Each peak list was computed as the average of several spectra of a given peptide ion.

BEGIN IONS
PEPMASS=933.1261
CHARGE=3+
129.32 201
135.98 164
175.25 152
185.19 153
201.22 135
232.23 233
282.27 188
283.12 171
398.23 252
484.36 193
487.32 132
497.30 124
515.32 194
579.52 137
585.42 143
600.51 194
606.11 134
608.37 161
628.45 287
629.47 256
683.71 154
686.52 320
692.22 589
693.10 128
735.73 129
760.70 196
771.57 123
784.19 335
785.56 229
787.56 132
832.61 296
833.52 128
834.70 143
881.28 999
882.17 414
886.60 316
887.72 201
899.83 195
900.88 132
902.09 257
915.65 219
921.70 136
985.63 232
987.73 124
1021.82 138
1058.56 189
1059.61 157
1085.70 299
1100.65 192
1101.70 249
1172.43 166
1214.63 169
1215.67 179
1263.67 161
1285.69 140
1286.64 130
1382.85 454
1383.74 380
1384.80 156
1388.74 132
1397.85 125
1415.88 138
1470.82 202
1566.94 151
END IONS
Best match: YTIHLPTSTAELSPGQ[Deamidated]DVTVTTHDGR
Conf.: 0.99
Not ruled out: nothing close
Formula: C120H189N33O44
Share of listed intensity explained: 25%
Fragment matches: {"y(1)+": 175.25, "y(2)+": 232.23, "y(4)+": 484.36, "b(4)-H2O+": 497.30, "b(4)+": 515.32, "y(5)+": 585.42, "a(5)+": 600.51, "b(5)+": 628.45, "y(6)+": 686.52, "y(8)+": 886.60, "y(8)+ 13C": 887.72, "y(9)+": 985.63, "b(10)+": 1085.70, "y(10)+": 1100.65, "b(11)+": 1214.63, "y(14)+": 1470.82}

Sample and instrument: The sample was obtained from Zea mays. Ion dissociation was performed by HCD. The fragment scans are low resolution (about ±0.5 m/z).